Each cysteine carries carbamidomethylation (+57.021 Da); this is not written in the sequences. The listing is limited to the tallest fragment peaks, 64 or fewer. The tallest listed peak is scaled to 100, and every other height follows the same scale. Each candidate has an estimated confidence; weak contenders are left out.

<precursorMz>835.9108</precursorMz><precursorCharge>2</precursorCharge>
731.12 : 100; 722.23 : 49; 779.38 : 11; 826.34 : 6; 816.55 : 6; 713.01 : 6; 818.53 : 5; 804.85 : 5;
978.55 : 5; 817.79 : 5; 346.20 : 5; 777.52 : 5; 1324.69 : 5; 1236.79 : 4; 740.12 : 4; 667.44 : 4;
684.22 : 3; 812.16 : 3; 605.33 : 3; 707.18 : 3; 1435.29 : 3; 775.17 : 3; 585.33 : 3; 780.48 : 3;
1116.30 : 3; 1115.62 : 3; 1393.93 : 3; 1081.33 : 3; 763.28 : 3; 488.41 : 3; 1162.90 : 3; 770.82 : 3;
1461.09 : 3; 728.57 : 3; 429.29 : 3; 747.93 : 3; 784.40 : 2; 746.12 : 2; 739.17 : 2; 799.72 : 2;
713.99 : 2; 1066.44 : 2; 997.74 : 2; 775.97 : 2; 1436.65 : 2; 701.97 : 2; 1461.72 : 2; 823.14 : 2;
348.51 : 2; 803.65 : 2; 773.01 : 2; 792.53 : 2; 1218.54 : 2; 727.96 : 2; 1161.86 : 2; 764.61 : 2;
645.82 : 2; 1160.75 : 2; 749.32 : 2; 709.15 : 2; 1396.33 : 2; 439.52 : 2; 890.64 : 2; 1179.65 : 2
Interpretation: IPHSGTTSITAGSDGNR
Certainty: 0.99
Mods: none; Mass error: +3.0 ppm; Intensity explained: 52%; Neutral mass: 1669.807 Da; Stretches of unproven order: H3-S4, G5-I9, T10-A11, G12-D14, G15-R17
Peak identities: y3+ at 346.20, y6+ at 605.33, y8+ at 777.52, y13+ at 1236.79, y15++ at 731.12, y16++ at 779.38, y15-H2O++ at 722.23

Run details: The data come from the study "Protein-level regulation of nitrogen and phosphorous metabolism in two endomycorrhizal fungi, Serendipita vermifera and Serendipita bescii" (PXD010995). The biological source of the sample is Serendipita vermifera MAFF 305830. Experimental condition: method: 2D LC-MS/MS, LTQ Orbitrap. Enzymatic digestion was performed using trypsin. Fragment masses are of low resolution, good to about 0.5 m/z.